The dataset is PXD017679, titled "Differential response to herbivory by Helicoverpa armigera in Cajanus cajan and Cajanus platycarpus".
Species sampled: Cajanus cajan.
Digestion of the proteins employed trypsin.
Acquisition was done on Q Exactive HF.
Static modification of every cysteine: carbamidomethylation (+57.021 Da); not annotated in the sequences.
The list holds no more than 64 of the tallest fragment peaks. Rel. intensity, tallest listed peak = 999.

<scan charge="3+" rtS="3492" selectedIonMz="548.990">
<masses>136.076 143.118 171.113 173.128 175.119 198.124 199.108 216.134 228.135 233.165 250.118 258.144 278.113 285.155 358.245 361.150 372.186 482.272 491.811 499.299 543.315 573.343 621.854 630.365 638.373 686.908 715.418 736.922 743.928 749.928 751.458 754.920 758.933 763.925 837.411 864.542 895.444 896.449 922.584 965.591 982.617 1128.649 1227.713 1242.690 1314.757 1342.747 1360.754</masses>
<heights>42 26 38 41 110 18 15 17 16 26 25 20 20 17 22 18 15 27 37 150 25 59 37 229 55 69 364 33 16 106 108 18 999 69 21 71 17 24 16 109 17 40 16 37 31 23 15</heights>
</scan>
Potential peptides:
1) KSGINYTIIRPGGLR - 99%
Elemental formula: C73H125N23O20
Explained intensity: 88%
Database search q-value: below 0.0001
From protein: NAD(P)-binding domain-containing protein (KK1_028635, A0A151S4C2)
Location: 210-224
Species: Cajanus cajan
Neutral mass: 1643.948 Da
Order not shown by the fragments: T7-R10, P11-L14
Explained peaks: y(1) 175.12; y(5) 499.30; y(9) 982.62; y(9)++ 491.81; y(10)++ 573.34; y(11)++ 630.37; y(12)++ 686.91; y(13)++ 715.42; y(14)++ 758.93; b(2) 216.13; y(6)-NH3 638.37; y(7)-NH3 751.46; y(8)-NH3 864.54; y(9)-NH3 965.59; y(11)-NH3 1242.69; y(11)-NH3++ 621.85; y(14)-H2O++ 749.93; b(2)-H2O 198.12; b(2)-NH3 199.11; b(5)-H2O 482.27; b(10)-H2O 1128.65; p-NH3+++ 543.32; GI-CO internal 143.12; GI internal 171.11; IN internal 228.14; NY-CO internal 250.12; SGI internal 258.14; NY internal 278.11; GIN internal 285.16; SGIN internal 372.19; imm(Y) 136.08